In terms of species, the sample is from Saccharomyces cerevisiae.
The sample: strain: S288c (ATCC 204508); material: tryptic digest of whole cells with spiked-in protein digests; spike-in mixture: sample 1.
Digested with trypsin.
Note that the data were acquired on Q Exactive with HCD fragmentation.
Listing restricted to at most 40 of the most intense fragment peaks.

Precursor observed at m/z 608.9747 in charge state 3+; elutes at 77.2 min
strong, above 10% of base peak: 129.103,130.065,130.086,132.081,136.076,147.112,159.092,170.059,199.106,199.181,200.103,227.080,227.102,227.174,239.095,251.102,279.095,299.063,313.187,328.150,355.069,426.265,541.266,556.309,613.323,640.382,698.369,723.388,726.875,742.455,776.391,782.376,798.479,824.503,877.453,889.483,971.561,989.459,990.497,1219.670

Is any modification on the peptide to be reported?
No modification to report.

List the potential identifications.
1. DYTPETFFALHDIKK (99%)

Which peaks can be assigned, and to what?
| m/z | ion |
|---|---|
| 147.11 | y1 |
| 640.38 | y5 |
| 824.50 | y7 |
| 971.56 | y8 |
| 1219.67 | y10 |
| 723.39 | y12(2+) |
| 279.10 | b2 |
| 129.10 | y1-18 |
| 130.09 | y1-17 |
| 251.10 | a2 |
| 328.15 | TPE internal |
| 136.08 | Imm-Y |